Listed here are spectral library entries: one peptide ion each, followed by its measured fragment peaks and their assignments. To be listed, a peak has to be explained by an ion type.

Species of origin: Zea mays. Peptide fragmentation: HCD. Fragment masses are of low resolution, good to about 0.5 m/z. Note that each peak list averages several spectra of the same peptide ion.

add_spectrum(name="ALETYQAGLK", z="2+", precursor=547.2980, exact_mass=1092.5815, x=[136.0, 147.2, 157.1, 185.1, 243.2, 314.3, 317.3, 388.3, 389.2, 498.4, 499.4, 516.4, 679.5, 680.6, 706.4, 759.5, 780.5, 781.5, 891.6, 909.6, 910.5], rel=[38, 13, 100, 39, 5, 4, 16, 25, 4, 4, 9, 14, 26, 7, 4, 7, 50, 14, 21, 69, 19], label=["immonium Y", "y1", "a2", "b2", "y2-NH3", "b3", "y3", "y4", "y4 13C", "y5-H2O", "y5-NH3", "y5", "y6", "y6 13C", "b6", "b7-H2O", "y7", "y7 13C", "y8-H2O", "y8", "y8 13C"])
Estimated confidence: 99%

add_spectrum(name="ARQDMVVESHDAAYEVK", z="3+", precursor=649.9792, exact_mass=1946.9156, x=[147.1, 246.2, 471.3, 510.5, 538.4, 670.6, 680.5, 681.5, 701.4, 702.5, 706.1, 772.6, 782.5, 787.6, 800.5, 852.2, 929.5, 930.5, 998.5, 1016.6, 1017.6, 1019.6, 1148.6], rel=[41, 38, 28, 15, 8, 82, 17, 5, 53, 16, 100, 11, 4, 31, 33, 52, 47, 15, 15, 29, 12, 12, 8], label=["y1", "y2", "b4", "y9++", "y4", "b12++", "y6", "y6 13C", "b6", "b6 13C", "b13++", "a7", "b7-H2O", "b14++", "b7", "b15++", "b8", "b8 13C", "b9-H2O", "b9", "b9 13C", "y9", "y10"])
Estimated confidence: 99%

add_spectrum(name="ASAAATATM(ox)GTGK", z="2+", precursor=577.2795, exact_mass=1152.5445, x=[147.2, 159.1, 204.2, 230.2, 305.2, 362.2, 418.3, 445.3, 453.8, 509.3, 568.4, 610.4, 611.4, 617.4, 663.4, 681.5, 682.4, 782.5, 783.4, 835.5, 853.5, 854.5, 906.5, 924.5, 925.5], rel=[10, 17, 22, 18, 12, 31, 13, 18, 15, 23, 10, 55, 12, 32, 9, 54, 14, 98, 25, 30, 100, 24, 21, 52, 13], label=["y1", "b2", "y2", "b3", "y3", "y4", "y9-H2O++", "a6", "y10-H2O++", "y5", "parent-H2O++", "y6", "y6 13C", "a8", "y7-H2O", "y7", "y7 13C", "y8", "y8 13C", "y9-H2O", "y9", "y9 13C", "y10-H2O", "y10", "y10 13C"])
Estimated confidence: 99%

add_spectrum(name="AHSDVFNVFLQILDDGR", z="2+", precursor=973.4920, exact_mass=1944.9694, x=[296.1, 771.3, 816.4, 870.4, 929.5, 1076.5, 1175.6, 1289.6, 1436.7, 1437.8, 1737.9], rel=[40, 31, 30, 37, 54, 100, 44, 60, 80, 48, 45], label=["b3", "b7", "y7", "b8", "y8", "y9", "y10", "y11", "y12", "y12 13C", "y15"])
Estimated confidence: 99%

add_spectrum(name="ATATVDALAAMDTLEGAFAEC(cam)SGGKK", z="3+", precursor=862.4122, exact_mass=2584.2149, x=[145.1, 155.1, 173.1, 226.2, 244.2, 327.2, 345.3, 371.3, 389.3, 426.3, 476.3, 636.4, 637.4, 765.5, 785.8, 836.6, 837.6, 886.8, 921.9, 978.9, 983.6, 984.6, 1054.6, 1072.0, 1111.6, 1240.6, 1353.7, 1354.7, 1454.8, 1569.8], rel=[40, 72, 83, 58, 28, 80, 28, 39, 29, 35, 22, 42, 20, 31, 22, 75, 45, 69, 22, 42, 67, 53, 24, 69, 100, 77, 34, 33, 20, 21], label=["a2", "b2-H2O", "b2", "b3-H2O", "b3", "b4-H2O", "b4", "y4-H2O", "y4", "b5-H2O", "y5", "y6", "y6 13C", "y7", "y15++", "y8", "y8 13C", "y17++", "y18++", "y19++", "y9", "y9 13C", "y10", "y21++", "y11", "y12", "y13", "y13 13C", "y14", "y15"])
Estimated confidence: 99%